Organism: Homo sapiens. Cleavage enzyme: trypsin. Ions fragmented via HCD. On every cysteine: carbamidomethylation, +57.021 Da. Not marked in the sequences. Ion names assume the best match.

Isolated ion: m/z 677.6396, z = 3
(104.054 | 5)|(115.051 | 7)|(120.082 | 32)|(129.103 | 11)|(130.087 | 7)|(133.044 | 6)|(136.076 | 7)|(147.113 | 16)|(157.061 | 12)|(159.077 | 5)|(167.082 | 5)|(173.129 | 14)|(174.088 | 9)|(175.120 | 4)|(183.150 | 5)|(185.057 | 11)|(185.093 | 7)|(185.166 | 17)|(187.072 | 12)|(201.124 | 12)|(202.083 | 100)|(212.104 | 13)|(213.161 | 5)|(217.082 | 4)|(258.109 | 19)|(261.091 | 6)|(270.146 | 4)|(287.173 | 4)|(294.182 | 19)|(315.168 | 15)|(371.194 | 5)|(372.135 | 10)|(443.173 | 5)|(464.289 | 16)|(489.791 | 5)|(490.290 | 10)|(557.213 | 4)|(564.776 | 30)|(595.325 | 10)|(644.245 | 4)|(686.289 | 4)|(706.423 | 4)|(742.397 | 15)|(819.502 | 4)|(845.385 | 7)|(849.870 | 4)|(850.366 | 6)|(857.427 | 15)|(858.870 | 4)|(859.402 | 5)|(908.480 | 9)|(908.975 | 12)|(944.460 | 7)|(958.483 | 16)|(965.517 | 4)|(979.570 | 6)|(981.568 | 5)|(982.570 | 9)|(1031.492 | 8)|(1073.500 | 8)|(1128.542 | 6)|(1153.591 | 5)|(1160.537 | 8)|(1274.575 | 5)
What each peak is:
147.113 → y1+
294.182 → y2+
464.289 → y4+
595.325 → y5+
742.397 → y6+
857.427 → y7+
958.483 → y8+
1073.500 → y9+
1160.537 → y10+
1274.575 → y11+
858.870 → y15++
202.083 → b2+
315.168 → b3+
686.289 → b6+
129.103 → y1-H2O+
130.087 → y1-NH3+
849.870 → y15-H2O++
850.366 → y15-NH3++
185.057 → b2-NH3+
174.088 → a2+
287.173 → a3+
212.104 → int PN
217.082 → int DT
372.135 → int PNC
443.173 → int PNCA
557.213 → int PNCAN
644.245 → int PNCANS
104.054 → imm(M)
120.082 → imm(F)
133.044 → imm(C(cam))
Peptide candidates:
1. SNLPNCANSDTDFMGLFK: 0.99
Formula: C86H131N23O30S2; Theoretical neutral mass: 2029.8874 Da; Explained intensity: 58%; Bonds covered: 13 of 17; Protein: Beta/gamma crystallin domain-containing protein 1 (CRYBG1, Q9Y4K1); Protein positions: 1379-1396; Taxon: Homo sapiens; Order not fixed by the main ion series: S1-N2, P4-C6, G15-L16